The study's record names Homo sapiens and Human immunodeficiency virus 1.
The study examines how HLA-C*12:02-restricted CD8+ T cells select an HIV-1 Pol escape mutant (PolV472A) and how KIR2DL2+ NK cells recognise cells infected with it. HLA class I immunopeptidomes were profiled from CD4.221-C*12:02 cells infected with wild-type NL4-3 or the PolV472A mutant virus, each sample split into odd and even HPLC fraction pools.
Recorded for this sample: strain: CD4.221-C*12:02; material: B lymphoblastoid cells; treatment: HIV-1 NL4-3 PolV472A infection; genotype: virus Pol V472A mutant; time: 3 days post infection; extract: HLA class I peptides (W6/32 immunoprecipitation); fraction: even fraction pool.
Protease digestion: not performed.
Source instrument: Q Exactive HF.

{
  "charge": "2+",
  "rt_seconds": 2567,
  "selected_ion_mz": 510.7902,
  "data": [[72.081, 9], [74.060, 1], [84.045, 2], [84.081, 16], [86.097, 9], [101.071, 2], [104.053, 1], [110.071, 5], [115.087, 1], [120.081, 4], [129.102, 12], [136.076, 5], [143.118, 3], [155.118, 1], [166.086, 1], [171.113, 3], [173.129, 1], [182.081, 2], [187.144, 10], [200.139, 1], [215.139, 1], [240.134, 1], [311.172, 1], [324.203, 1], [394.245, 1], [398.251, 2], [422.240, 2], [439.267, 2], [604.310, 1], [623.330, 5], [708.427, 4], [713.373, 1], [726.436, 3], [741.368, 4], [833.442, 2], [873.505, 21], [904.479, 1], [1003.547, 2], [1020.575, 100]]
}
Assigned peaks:
166.086  y1
623.330  y5
171.113  b2
398.251  b4
708.427  b7
833.442  y7-NH3
904.479  y8-NH3
143.118  a2
1020.575  prec
72.081  immonium V
120.081  immonium F
Proposed sequence: VAARPGRFF (very likely, 90%)
Mods: none
Formula: C48H73N15O10
Calculated mass: 1019.5665 Da
Explained intensity: 55%
Bonds covered: 4 of 8
Source protein: Structure-specific endonuclease subunit SLX1 (SLX1A, Q9BQ83)
Position in protein: 6-14
Precursor neutral mass: 1019.566 Da